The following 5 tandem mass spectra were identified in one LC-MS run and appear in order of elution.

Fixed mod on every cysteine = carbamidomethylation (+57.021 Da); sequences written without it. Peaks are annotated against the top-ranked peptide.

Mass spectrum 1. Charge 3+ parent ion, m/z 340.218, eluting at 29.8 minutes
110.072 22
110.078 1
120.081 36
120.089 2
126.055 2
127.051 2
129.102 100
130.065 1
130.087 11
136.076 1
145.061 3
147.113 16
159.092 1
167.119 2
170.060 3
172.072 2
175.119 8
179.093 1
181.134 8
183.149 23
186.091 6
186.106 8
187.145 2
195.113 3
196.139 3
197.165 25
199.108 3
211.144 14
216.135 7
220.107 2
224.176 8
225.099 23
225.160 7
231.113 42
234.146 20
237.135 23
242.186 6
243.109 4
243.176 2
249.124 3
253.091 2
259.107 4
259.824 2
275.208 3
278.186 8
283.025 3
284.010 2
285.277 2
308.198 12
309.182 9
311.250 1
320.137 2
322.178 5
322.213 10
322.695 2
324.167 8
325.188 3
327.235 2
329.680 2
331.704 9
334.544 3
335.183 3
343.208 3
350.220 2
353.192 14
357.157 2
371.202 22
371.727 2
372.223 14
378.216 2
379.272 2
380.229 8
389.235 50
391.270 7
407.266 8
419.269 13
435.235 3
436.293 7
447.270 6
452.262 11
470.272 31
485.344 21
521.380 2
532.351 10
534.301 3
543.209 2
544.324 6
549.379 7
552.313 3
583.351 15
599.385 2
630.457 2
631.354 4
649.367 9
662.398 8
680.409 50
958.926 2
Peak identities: [(110.072, "imm. H"), (129.102, "y1-H2O"), (130.087, "y1-NH3"), (147.113, "y1"), (167.119, "int. PP-CO"), (183.149, "int. IP-CO"), (186.106, "y3^2"), (195.113, "int. PP"), (211.144, "int. IP"), (216.135, "y2-H2O"), (224.176, "b2-H2O"), (225.099, "int. HS"), (225.160, "b2-NH3"), (234.146, "y2"), (237.135, "int. VH"), (242.186, "b2"), (259.824, "y7^3"), (308.198, "int. IPP"), (311.250, "a3"), (322.213, "b3-NH3"), (324.167, "int. VHS"), (331.704, "y6-H2O^2"), (334.544, "p-NH3^3"), (350.220, "int. LVH"), (353.192, "y3-H2O"), (371.202, "y3"), (380.229, "y7-H2O^2"), (389.235, "y7^2"), (407.266, "int. PPLV"), (419.269, "b4-NH3"), (436.293, "b4"), (447.270, "int. PLVH"), (452.262, "y4-H2O"), (470.272, "y4"), (521.380, "a5"), (532.351, "b5-NH3"), (534.301, "int. PLVHS"), (544.324, "int. PPLVH"), (549.379, "b5"), (583.351, "y5"), (631.354, "int. PPLVHS"), (662.398, "y6-H2O"), (680.409, "y6")]
Peptide call: KIPPLVHSK
Estimated confidence: very strong
Mods: none; Measured neutral mass: 1017.632 Da

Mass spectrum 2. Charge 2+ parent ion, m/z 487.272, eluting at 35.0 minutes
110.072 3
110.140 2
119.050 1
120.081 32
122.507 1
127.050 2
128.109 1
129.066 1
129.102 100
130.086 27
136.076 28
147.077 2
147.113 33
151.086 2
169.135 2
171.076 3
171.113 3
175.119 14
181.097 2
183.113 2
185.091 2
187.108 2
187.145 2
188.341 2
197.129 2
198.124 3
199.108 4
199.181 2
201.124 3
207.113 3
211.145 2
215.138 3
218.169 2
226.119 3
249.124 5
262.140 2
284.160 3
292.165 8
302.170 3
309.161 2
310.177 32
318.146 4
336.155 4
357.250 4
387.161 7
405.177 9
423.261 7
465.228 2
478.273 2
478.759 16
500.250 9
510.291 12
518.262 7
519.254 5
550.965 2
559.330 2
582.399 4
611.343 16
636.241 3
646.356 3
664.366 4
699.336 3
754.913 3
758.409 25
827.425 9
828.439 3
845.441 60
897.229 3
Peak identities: [(120.081, "imm. F"), (129.102, "y1-H2O"), (130.086, "y1-NH3"), (136.076, "imm. Y"), (147.113, "y1"), (183.113, "int. SL-H2O"), (198.124, "b2-H2O"), (199.108, "b2-NH3"), (201.124, "int. SL"), (249.124, "int. FT"), (284.160, "int. TSL-H2O"), (292.165, "y2-H2O"), (302.170, "int. TSL"), (310.177, "y2"), (318.146, "int. SFT-H2O"), (336.155, "int. SFT"), (423.261, "y3"), (478.759, "p-NH3^2"), (510.291, "y4"), (611.343, "y5"), (646.356, "b6-H2O"), (664.366, "b6"), (758.409, "y6"), (827.425, "b7"), (845.441, "y7")]
Peptide call: KSFTSLYK
Estimated confidence: very strong
Mods: none; Measured neutral mass: 972.529 Da

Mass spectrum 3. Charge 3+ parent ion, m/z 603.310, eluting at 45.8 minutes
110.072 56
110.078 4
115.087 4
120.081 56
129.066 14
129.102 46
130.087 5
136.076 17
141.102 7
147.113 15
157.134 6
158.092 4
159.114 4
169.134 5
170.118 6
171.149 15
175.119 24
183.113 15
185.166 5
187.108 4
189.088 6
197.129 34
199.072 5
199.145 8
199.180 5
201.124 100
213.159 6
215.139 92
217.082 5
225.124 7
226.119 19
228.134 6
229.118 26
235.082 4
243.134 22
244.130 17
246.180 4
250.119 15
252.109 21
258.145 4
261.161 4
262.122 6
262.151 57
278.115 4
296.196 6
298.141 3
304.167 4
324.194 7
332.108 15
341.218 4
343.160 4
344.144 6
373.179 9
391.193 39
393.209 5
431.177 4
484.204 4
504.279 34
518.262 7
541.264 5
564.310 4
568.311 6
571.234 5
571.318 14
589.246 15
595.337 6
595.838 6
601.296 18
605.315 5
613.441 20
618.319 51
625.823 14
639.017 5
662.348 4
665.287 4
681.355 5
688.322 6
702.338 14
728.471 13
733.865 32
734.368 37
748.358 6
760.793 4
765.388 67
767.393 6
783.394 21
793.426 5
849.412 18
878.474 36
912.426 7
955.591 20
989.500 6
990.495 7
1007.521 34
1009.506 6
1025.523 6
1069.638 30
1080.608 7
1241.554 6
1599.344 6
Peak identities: [(120.081, "imm. F"), (158.092, "y1-NH3"), (159.114, "int. VS-CO"), (175.119, "y1"), (185.166, "int. IV-CO"), (187.108, "int. VS"), (189.088, "int. SE-CO"), (199.072, "int. SE-H2O"), (213.159, "int. IV"), (215.139, "a2"), (217.082, "int. SE"), (225.124, "b2-H2O"), (228.134, "int. NL"), (243.134, "b2"), (244.130, "y4-NH3^2"), (258.145, "int. KE"), (261.161, "int. LF"), (262.151, "y2"), (324.194, "b3-H2O"), (332.108, "int. SED"), (373.179, "y3-H2O"), (391.193, "y3"), (431.177, "int. VSED"), (504.279, "y4"), (568.311, "y9^2"), (601.296, "y5-NH3"), (618.319, "y5"), (625.823, "y10^2"), (733.865, "y12^2"), (734.368, "y12^2 13C"), (748.358, "y6-NH3"), (765.388, "y6"), (783.394, "y13^2"), (878.474, "y7"), (912.426, "b8-H2O"), (989.500, "y8-H2O"), (990.495, "y8-NH3"), (1007.521, "y8"), (1025.523, "b9-H2O")]
Peptide call: Q[Deamidated]IVSEDKELFNLESR
Estimated confidence: strong
Alternative assignments: QIVSEDKELFNLESR with an M+1 precursor, very weak
The extra dalton could be deamidation or an isotope peak.
Mods: deamidation on Q1; Measured neutral mass: 1806.908 Da

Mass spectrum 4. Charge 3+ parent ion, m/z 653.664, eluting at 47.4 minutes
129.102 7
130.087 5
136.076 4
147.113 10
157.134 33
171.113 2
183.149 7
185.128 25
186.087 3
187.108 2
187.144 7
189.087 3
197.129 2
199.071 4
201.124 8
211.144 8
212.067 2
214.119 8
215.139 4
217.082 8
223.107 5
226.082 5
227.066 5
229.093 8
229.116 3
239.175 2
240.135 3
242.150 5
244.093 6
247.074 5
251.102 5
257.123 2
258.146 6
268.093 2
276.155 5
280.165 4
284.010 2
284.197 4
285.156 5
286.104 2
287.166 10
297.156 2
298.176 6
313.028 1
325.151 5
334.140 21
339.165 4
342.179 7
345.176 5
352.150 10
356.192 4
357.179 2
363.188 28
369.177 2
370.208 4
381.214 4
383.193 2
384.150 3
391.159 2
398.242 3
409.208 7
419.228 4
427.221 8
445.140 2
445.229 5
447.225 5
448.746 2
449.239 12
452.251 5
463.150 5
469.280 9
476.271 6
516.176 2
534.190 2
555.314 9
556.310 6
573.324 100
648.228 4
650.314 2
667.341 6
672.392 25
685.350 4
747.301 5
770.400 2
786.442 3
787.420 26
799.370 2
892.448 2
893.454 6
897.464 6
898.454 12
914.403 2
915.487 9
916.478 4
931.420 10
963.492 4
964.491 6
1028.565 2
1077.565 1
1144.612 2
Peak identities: [(129.102, "y1-H2O"), (130.087, "y1-NH3"), (147.113, "y1"), (157.134, "a2"), (183.149, "int. PL-CO"), (185.128, "b2"), (186.087, "int. NA"), (189.087, "int. SE-CO"), (197.129, "int. VP"), (199.071, "int. SE-H2O"), (201.124, "int. LS"), (211.144, "int. PL"), (214.119, "int. VN"), (217.082, "int. SE"), (242.150, "int. IQ"), (244.093, "int. QN[Deamidated]"), (247.074, "int. MD"), (258.146, "y2-H2O"), (276.155, "y2"), (280.165, "int. PLS-H2O"), (284.197, "b3"), (285.156, "int. VNA"), (287.166, "y5^2"), (298.176, "int. PLS"), (345.176, "y3-H2O"), (357.179, "int. DIQ"), (363.188, "y3"), (381.214, "b4-NH3"), (398.242, "b4"), (427.221, "int. PLSE"), (449.239, "y8-H2O^2"), (452.251, "b5-NH3"), (463.150, "int. SEMD"), (469.280, "b5"), (476.271, "y4"), (555.314, "y5-H2O"), (556.310, "b6"), (573.324, "y5"), (667.341, "b7-H2O"), (672.392, "y6"), (685.350, "b7"), (770.400, "y7-NH3"), (787.420, "y7"), (799.370, "b8-NH3"), (897.464, "y8-H2O"), (898.454, "y8-NH3"), (915.487, "y8"), (931.420, "b9"), (1028.565, "y9")]
Peptide call: AIVNASEMDIQN[Deamidated]VPLSEK
Estimated confidence: very strong
Mods: deamidation on N12; Measured neutral mass: 1957.970 Da

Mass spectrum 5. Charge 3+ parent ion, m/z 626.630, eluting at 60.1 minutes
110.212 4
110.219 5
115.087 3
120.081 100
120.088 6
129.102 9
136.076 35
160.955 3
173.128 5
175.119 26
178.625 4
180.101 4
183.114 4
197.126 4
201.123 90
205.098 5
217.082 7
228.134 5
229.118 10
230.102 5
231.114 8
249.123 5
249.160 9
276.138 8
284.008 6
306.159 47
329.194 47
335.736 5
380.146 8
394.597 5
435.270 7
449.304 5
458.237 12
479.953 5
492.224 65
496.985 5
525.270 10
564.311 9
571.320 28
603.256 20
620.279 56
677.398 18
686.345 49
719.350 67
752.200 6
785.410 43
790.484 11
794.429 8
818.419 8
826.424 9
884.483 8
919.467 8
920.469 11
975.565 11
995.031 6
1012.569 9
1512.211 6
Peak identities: [(120.081, "imm. F"), (136.076, "imm. Y"), (173.128, "int. TV-CO"), (175.119, "y1"), (183.114, "int. TV-H2O"), (201.123, "int. TV"), (205.098, "b2"), (217.082, "int. DT"), (228.134, "int. VQ"), (229.118, "int. N[Deamidated]L"), (231.114, "int. FT-H2O"), (249.123, "int. FT"), (306.159, "y2"), (380.146, "int. YDT"), (492.224, "y4"), (603.256, "y5-NH3"), (620.279, "y5"), (719.350, "y6"), (818.419, "y7"), (919.467, "y8")]
Peptide call: FGYDTN[Deamidated]LFTVVQGEMR
Estimated confidence: very strong
Mods: deamidation on N6; Measured neutral mass: 1876.868 Da

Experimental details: Species: Homo sapiens. The proteins had been digested by trypsin. The data were collected using HCD fragmentation.